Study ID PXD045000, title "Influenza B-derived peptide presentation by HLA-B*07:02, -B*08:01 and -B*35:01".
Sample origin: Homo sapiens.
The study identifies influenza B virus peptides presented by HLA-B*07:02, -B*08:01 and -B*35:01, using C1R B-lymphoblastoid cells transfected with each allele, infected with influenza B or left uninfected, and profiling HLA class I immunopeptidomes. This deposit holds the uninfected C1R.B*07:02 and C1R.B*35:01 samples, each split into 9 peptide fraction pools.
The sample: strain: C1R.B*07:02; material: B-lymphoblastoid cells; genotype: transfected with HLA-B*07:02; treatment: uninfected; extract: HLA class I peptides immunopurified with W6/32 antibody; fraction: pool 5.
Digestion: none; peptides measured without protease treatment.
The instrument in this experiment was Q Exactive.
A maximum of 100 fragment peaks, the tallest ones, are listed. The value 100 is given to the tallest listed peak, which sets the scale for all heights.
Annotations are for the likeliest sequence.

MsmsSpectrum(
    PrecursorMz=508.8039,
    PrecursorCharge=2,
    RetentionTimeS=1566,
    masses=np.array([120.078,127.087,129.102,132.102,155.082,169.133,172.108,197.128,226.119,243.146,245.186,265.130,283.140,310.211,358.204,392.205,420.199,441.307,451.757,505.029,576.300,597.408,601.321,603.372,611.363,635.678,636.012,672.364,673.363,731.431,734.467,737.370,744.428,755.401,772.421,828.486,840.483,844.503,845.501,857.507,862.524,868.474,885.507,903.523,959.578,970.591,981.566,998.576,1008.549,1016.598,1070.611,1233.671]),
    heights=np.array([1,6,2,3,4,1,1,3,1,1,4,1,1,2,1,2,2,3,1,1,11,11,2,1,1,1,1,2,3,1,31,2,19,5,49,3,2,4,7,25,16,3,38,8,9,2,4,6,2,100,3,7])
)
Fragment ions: 132.10 y1 +L, 245.19 y2 +I, 441.31 y4 +PV, 597.41 y5 +R, 734.47 y6 +H, 862.52 y7 +Q, 959.58 y8 +P, 155.08 b2 +GP, 283.14 b3 +Q, 420.20 b4 +H, 576.30 b5 +R, 772.42 b7 +PV, 885.51 b8 +I, 845.50 y7-NH3, 265.13 b3-H2O, 755.40 b7-NH3, 868.47 b8-NH3, 127.09 a2, 392.21 a4, 744.43 a7, 857.51 a8, 1016.60 precursor, 169.13 internal PV-CO, 197.13 internal PV, 226.12 internal PQ, 310.21 internal PVI
Matches: {"GPQHRPVIL": "99%"}
Mods: none | Error: +0.5 ppm | Matched intensity: 85% | Bonds covered: 7 of 8 | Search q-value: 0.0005 | Species: Homo sapiens | Measured neutral mass: 1015.593 Da | Residues whose order the peaks leave open: P6-V7